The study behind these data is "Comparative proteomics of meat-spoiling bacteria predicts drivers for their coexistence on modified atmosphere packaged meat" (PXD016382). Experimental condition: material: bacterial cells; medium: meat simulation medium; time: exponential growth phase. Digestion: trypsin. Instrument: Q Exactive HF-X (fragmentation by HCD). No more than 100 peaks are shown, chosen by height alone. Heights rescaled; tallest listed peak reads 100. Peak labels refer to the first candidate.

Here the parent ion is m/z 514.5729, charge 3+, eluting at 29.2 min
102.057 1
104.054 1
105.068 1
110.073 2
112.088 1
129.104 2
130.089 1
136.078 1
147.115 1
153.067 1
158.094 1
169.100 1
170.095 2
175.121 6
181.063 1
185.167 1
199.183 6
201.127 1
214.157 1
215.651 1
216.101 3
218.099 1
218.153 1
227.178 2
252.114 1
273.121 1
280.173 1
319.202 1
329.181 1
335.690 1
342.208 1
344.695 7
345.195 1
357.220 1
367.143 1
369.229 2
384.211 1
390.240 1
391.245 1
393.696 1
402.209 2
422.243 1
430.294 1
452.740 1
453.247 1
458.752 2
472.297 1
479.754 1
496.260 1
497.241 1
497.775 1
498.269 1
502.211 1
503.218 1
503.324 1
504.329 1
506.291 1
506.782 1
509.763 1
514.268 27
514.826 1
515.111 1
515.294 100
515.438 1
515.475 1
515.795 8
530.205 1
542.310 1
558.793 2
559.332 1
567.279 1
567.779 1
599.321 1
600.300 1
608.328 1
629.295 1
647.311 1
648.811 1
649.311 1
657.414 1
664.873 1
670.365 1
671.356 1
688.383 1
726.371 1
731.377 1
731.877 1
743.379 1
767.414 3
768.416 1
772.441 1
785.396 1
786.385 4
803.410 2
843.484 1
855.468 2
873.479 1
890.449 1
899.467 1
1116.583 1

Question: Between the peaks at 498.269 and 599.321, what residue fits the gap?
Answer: Subtraction gives 101.052, which matches the residue mass of threonine (T) (101.048).

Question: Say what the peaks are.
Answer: 102.057: E immonium | 104.054: M immonium | 110.073: H immonium | 112.088: R-17 immonium | 136.078: Y immonium | 158.094: y1-17 | 175.121: y1 | 218.099: a2 | 367.143: internal-DNH | 369.229: y3 | 384.211: y7(2+) | 452.740: y8(2+) | 498.269: y4 | 509.763: y9(2+) | 530.205: internal-YDNH | 567.279: y10(2+) | 567.779: y10(2+)+i | 599.321: y5 | 648.811: y11(2+) | 649.311: y11(2+)+i | 670.365: y6 | 767.414: y7 | 768.416: y7+i

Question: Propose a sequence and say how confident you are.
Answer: NMYDNHPATEPPR
Conf.: secure
Another precursor seems to contribute: LIDEEVRR [z=2] - 227.178: b2 | 342.208: b3 | 430.294: y3 | 600.300: b5 | 688.383: y5 | 803.410: y6 | 855.468: b7